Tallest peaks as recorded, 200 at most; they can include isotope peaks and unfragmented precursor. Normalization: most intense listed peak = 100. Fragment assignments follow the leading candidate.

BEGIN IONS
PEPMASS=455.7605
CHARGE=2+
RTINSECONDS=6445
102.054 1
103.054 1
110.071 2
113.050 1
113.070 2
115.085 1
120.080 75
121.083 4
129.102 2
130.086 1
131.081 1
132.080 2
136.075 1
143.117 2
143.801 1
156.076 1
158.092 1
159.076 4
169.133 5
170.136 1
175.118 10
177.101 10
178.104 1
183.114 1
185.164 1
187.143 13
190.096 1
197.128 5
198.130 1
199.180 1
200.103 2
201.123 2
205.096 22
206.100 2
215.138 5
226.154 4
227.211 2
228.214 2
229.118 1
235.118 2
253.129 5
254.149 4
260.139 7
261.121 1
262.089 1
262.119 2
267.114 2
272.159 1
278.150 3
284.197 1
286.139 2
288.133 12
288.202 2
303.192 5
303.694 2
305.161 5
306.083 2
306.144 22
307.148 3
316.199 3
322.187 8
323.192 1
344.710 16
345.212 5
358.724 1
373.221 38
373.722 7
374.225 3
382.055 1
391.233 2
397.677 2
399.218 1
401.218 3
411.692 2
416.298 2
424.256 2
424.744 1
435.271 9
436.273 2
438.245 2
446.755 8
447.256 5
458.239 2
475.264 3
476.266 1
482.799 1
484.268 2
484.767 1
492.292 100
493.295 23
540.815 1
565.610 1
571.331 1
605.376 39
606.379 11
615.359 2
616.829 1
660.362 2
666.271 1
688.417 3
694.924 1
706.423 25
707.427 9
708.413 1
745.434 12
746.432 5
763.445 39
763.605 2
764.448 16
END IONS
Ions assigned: 492.292 is y4; 120.080 is immonium F; 605.376 is y5; 763.445 is y7; 373.221 is y7-H2O²⁺; 706.423 is y6; 493.295 is y4 M+1; 205.096 is b2; 306.144 is b3; 764.448 is y7 M+1; 344.710 is y6-H2O²⁺; 187.143 is internal-TL-CO; 745.434 is y7-H2O; 288.133 is b3-H2O; 606.379 is y5 M+1; 177.101 is a2; 175.118 is y1; 707.427 is y6 M+1; 435.271 is y3; 446.755 is precursor-H2O²⁺; 322.187 is y2; 373.722 is y7-H2O²⁺ M+1; 197.128 is internal-TL-H2O; 746.432 is y7-H2O M+1; 305.161 is y2-NH3; 215.138 is internal-TL; 345.212 is y6-H2O²⁺ M+1; 447.256 is precursor-H2O²⁺ M+1; 303.192 is y5²⁺; 121.083 is immonium F M+1; 254.149 is internal-GTL-H2O; 159.076 is internal-GT; 401.218 is b4-H2O; 374.225 is y7-H2O²⁺ M+2; 307.148 is b3 M+1; 278.150 is a3; 688.417 is y6-H2O; 475.264 is y4-NH3; 303.694 is y5²⁺ M+1; 436.273 is y3 M+1; 206.100 is b2 M+1; 458.239 is b5-H2O; 158.092 is y1-NH3; 284.197 is internal-LGL; 476.266 is y4-NH3 M+1; 131.081 is internal-GT-CO; 272.159 is internal-GTL; 323.192 is y2 M+1; 178.104 is a2 M+1; 198.130 is internal-TL-H2O M+1
ID: FGTLGLFR (0.99)
Modified residues: none
Theoretical neutral mass: 909.5072 Da
Explained intensity: 86%
Neutral mass: 909.506 Da
Order not shown by the fragments: none

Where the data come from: The sample: material: cell lysate; treatment: vehicle (DMSO); time: 4 h. Protease used: trypsin. Instrument for these spectra: Orbitrap Fusion.